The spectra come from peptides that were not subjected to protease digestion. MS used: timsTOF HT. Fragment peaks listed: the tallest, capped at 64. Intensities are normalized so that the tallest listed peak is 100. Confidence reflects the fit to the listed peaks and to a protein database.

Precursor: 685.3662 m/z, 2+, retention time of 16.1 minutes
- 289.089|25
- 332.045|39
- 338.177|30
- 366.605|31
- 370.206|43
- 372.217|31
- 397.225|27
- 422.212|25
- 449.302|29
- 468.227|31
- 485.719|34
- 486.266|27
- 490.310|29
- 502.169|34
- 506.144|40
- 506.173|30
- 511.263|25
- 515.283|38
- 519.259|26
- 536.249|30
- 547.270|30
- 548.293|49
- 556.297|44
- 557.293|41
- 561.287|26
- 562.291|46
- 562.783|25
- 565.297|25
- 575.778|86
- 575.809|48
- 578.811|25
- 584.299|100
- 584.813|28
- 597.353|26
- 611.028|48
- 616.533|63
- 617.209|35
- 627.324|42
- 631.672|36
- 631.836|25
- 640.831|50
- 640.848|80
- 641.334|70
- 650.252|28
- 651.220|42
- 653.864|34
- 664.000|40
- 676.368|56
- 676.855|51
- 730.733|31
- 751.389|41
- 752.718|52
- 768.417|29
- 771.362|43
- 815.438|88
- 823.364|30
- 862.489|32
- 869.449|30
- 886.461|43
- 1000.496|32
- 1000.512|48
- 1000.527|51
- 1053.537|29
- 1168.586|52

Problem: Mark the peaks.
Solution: 370.206 -> b4; 515.283 -> y5; 575.778 -> b12-NH3^2; 584.299 -> b12^2; 631.836 -> b13-H2O^2; 640.831 -> b13^2; 641.334 -> y13-NH3^2; 676.368 -> prec-H2O^2; 676.855 -> prec-NH3^2; 751.389 -> b8-NH3; 768.417 -> b8; 815.438 -> y8; 869.449 -> y9-NH3; 886.461 -> y9; 1000.512 -> y10; 1053.537 -> b11

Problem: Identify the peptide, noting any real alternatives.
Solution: AGLQNAGRSPTNLA - 0.99